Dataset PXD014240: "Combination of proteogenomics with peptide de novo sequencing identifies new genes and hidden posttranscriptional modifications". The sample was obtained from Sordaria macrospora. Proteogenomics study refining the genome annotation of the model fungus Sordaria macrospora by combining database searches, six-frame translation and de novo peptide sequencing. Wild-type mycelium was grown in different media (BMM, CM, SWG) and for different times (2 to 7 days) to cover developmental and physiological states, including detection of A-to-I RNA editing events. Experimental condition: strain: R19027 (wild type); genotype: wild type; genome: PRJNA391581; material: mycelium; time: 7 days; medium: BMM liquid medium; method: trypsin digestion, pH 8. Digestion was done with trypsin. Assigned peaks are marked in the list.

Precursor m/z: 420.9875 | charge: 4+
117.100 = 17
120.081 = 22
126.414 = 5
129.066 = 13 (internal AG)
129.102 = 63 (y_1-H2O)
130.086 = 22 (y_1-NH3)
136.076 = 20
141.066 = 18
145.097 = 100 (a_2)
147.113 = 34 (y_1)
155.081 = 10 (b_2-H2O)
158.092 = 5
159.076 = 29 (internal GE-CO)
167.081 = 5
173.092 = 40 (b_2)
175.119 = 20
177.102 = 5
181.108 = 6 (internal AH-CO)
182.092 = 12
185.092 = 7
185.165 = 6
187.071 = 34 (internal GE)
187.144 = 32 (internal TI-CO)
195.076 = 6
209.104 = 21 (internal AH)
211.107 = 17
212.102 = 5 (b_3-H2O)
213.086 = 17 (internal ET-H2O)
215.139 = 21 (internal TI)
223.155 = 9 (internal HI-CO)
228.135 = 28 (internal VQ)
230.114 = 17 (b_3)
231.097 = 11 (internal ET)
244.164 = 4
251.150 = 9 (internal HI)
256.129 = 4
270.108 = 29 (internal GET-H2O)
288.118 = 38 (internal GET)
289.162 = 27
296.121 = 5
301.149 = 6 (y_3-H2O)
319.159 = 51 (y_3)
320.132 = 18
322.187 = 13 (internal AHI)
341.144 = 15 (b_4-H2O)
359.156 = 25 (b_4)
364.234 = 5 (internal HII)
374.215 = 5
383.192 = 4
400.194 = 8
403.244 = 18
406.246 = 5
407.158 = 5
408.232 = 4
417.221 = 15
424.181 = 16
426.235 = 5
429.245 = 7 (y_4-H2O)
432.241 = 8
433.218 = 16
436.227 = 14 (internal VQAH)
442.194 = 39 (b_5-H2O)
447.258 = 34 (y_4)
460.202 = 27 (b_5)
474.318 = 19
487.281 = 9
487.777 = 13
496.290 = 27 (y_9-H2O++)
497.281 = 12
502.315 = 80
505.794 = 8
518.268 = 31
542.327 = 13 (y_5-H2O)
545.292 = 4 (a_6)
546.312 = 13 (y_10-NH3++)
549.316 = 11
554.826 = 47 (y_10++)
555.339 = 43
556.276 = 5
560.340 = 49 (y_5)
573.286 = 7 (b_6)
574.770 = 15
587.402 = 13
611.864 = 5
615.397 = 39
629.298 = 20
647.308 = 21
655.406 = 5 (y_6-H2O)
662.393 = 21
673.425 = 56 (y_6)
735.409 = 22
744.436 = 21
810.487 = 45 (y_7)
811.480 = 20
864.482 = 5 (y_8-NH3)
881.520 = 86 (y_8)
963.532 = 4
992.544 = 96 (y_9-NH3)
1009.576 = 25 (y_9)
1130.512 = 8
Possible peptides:
1) TAGETIVQAHIIKGDK [99%]
Modified residues: none | Precursor mass error: +0.2 ppm | Intensity explained: 63% | Protein: Altered inheritance of mitochondria protein 21 (SMACR_03393, A0A8S8ZTY2) | Protein positions: 1095-1110 | Species: Sordaria macrospora | Neutral mass: 1679.921 Da | Cleavage: one end was not made by the enzyme | Order not shown by the fragments: T1-A2, G14-D15